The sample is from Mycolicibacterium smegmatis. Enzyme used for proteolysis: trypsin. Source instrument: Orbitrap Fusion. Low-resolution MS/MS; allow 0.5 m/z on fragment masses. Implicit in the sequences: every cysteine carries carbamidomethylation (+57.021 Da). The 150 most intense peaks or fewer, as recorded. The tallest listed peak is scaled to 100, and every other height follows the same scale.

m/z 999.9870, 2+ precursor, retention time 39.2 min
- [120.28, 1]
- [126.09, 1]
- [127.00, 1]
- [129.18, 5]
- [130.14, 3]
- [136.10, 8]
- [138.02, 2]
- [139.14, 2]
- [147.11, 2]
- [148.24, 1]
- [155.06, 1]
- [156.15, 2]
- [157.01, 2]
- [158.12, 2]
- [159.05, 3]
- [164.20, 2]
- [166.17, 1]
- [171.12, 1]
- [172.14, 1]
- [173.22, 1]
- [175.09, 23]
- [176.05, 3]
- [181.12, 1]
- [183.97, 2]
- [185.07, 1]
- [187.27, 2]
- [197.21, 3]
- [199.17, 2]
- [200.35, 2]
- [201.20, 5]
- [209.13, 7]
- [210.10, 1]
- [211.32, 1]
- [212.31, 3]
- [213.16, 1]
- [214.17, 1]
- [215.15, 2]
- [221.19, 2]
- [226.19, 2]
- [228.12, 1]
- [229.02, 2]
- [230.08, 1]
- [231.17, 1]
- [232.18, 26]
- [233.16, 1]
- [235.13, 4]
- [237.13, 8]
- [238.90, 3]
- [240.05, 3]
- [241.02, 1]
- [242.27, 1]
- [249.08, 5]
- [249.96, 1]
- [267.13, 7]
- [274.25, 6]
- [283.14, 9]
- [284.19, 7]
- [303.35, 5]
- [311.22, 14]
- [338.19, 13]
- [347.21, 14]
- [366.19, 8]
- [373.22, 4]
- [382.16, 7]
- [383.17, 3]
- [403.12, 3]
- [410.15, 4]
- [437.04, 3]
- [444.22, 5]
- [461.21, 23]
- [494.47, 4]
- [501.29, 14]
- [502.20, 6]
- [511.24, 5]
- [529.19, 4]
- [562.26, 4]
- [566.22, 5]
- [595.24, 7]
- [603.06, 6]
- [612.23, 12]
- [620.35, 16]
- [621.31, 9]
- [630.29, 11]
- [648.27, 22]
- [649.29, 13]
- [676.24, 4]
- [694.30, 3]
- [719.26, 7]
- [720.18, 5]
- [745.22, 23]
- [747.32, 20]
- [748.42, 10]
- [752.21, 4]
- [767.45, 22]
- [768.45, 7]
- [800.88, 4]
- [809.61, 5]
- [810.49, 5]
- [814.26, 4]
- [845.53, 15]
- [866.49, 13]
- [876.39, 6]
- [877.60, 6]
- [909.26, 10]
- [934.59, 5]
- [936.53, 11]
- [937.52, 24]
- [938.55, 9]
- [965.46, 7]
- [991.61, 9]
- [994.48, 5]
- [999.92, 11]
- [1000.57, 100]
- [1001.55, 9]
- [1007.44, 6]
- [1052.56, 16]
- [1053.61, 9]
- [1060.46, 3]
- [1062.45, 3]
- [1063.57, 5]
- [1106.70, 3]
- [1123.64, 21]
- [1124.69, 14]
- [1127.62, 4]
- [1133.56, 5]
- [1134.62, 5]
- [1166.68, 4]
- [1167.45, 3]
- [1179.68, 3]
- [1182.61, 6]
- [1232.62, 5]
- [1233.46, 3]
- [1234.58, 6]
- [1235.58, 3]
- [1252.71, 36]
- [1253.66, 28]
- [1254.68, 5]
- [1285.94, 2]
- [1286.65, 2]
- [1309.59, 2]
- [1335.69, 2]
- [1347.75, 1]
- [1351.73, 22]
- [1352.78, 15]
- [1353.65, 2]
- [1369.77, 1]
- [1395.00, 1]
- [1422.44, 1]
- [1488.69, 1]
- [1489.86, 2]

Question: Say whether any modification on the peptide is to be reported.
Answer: No, nothing to report.

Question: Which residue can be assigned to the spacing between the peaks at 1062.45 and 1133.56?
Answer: Here the gap is 71.11, a match for alanine (A) with its residue mass of 71.04.

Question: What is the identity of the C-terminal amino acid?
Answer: Residue: arginine (R).

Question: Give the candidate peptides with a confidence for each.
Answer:
1. FYAEHVEADAVHEQVVR (confidence 0.99)

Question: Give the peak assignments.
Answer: 136.10 is imm Y; 158.12 is y1-NH3; 175.09 is y1; 274.25 is y2; 283.14 is a2; 311.22 is b2; 373.22 is y3; 382.16 is b3; 501.29 is y4; 502.20 is y4 13C; 511.24 is b4; 562.26 is y10++; 630.29 is b5-H2O or y5; 648.27 is b5; 719.26 is a6; 745.22 is y13++; 747.32 is b6; 748.42 is b6 13C; 767.45 is y6; 768.45 is y6 13C; 809.61 is y14++; 866.49 is y7; 876.39 is b7; 937.52 is y8; 938.55 is y8 13C; 1052.56 is y9; 1053.61 is y9 13C; 1062.45 is b9; 1123.64 is y10; 1124.69 is y10 13C; 1133.56 is b10; 1232.62 is b11; 1233.46 is b11 13C; 1234.58 is y11-H2O; 1252.71 is y11; 1253.66 is y11 13C; 1351.73 is y12; 1352.78 is y12 13C; 1369.77 is b12; 1488.69 is y13

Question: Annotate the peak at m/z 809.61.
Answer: The peak at m/z 809.61 is assigned to y14++, which represents the last 14 residues (EHVEADAVHEQVVR), charge 2+.

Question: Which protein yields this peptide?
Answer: Iron-containing redox enzyme family protein (MSMEG_1773, A0QTA7), residues 271 to 287 (shared; other genes: 1).

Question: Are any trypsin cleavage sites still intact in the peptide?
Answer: None.

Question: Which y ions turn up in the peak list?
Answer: y1, y2, y3, y4, y6, y7, y8, y9, y10, y11, y12, y13 and y14.